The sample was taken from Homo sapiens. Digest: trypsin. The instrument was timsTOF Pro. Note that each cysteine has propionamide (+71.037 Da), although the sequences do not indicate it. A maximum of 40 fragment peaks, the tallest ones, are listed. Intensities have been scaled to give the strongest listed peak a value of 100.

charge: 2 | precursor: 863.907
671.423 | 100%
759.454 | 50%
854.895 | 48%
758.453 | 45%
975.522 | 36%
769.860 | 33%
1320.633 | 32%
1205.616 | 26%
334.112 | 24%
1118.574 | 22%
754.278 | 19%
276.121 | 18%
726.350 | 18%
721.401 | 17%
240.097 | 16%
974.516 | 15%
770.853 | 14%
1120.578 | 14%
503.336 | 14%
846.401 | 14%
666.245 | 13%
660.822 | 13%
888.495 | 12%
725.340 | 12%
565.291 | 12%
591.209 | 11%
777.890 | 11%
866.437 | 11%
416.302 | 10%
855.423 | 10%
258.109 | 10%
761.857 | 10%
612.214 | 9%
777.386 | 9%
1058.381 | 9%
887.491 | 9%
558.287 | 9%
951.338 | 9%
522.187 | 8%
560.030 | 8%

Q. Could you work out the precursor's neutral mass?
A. 1725.799 Da, which is the difference m/z − 1.00728 multiplied by 2.

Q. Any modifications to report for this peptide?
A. Nope.

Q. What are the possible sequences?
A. STSMDSGSSESPASLKR - 99%

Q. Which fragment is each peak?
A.
- 258.109: b3-H2O
- 276.121: b3
- 416.302: y3
- 503.336: y4
- 522.187: b5
- 591.209: b6-H2O
- 660.822: y13^2
- 666.245: b7
- 671.423: y6
- 726.350: y14^2
- 758.453: y7
- 769.860: y15^2
- 854.895: p-H2O^2
- 887.491: y8
- 951.338: b10-H2O
- 974.516: y9
- 1118.574: y11
- 1205.616: y12
- 1320.633: y13

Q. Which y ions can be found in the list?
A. y3, y4, y6, y7, y8, y9, y11, y12, y13, y14 and y15.

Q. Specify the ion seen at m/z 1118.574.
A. That peak, m/z 1118.574, is y11: the last 11 residues (GSSESPASLKR), charge 1+.

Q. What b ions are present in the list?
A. b3, b5 and b7.